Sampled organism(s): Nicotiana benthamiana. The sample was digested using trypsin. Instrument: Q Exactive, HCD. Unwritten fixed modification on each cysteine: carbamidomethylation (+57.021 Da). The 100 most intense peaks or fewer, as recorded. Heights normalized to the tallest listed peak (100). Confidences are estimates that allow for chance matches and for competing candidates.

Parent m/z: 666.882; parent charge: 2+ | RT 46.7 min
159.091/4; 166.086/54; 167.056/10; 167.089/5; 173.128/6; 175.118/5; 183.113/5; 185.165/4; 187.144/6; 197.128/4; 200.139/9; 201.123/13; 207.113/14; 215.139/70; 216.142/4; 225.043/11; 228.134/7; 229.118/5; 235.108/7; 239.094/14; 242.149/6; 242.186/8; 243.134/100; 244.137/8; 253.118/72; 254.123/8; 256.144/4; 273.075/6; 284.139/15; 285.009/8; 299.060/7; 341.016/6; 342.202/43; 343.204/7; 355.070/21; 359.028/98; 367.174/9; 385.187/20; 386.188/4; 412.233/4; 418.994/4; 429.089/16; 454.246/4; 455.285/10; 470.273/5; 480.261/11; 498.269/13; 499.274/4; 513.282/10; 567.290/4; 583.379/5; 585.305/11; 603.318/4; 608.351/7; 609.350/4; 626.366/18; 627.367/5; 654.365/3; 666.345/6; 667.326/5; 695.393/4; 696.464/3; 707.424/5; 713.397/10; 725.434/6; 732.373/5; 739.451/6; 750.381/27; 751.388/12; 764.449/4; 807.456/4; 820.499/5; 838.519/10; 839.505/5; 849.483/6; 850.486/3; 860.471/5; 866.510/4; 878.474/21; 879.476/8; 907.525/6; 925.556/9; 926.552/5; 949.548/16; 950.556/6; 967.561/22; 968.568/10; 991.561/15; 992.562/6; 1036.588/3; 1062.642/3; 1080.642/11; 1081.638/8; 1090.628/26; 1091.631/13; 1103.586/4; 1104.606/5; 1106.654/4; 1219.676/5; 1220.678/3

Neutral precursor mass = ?
Taking the proton mass 1.00728 off the m/z and then multiplying by 2 gives 1331.749 Da.

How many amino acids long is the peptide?
Residues: 11.

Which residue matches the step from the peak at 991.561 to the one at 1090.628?
That is a gap of 99.067, so it matches valine (V) (residue mass 99.068).

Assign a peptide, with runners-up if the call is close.
LEVLKPWTLSF [confident]

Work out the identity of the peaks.
159.091  W immonium
166.086  y1+
167.089  y1+ iso1
173.128  int LS-CO
183.113  int LS-H2O
201.123  int LS
215.139  a2+
216.142  a2+ iso1
229.118  int EV
235.108  y2-H2O+
242.186  int LK
243.134  b2+
244.137  b2+ iso1
253.118  y2+
254.123  y2+ iso1
256.144  int PW-CO
284.139  int PW
342.202  b3+
343.204  b3+ iso1
367.174  int PWT-H2O
385.187  int PWT
386.188  int PWT iso1
412.233  int KPW
455.285  b4+
498.269  int PWTL
499.274  int PWTL iso1
513.282  int KPWT
583.379  b5+
585.305  int PWTLS
732.373  y6-H2O+
750.381  y6+
751.388  y6+ iso1
838.519  a7+
849.483  b7-NH3+
850.486  b7-NH3+ iso1
860.471  y7-H2O+
866.510  b7+
878.474  y7+
879.476  y7+ iso1
949.548  b8-H2O+
950.556  b8-H2O+ iso1
967.561  b8+
968.568  b8+ iso1
991.561  y8+
992.562  y8+ iso1
1062.642  b9-H2O+
1080.642  b9+
1081.638  b9+ iso1
1090.628  y9+
1091.631  y9+ iso1
1219.676  y10+
1220.678  y10+ iso1

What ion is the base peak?
m/z 243.134 is labelled b2+, which refers to the first 2 residues (LE), charge 1+.